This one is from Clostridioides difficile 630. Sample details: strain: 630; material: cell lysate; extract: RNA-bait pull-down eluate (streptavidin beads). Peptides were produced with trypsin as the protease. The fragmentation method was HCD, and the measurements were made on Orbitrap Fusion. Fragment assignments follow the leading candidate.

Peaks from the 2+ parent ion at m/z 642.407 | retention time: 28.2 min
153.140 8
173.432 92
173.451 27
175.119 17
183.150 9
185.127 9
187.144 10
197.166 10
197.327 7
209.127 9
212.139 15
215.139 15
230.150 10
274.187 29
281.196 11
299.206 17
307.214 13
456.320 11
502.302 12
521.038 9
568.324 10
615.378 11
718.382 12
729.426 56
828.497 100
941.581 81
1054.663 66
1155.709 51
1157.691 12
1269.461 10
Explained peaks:
175.12 → y(1)
187.14 → int TI-CO
212.14 → b(2)-H2O
215.14 → int TI
230.15 → b(2)
274.19 → y(2)
456.32 → b(4)
502.30 → y(4)
615.38 → y(5)
729.43 → y(6)
828.50 → y(7)
941.58 → y(8)
1054.66 → y(9)
1155.71 → y(10)
Top hit: KTIIVNIVEVR, probability 99%
Mods: none; Elemental formula: C58H106N16O16; Monoisotopic mass: 1282.7973 Da; Matched intensity: 65%; Cleavages seen: 9 of 10; From protein: Small ribosomal subunit protein uS3 (rpsC, Q18CG5); Protein positions: 98-108; Species: Clostridioides difficile; Measured neutral mass: 1282.799 Da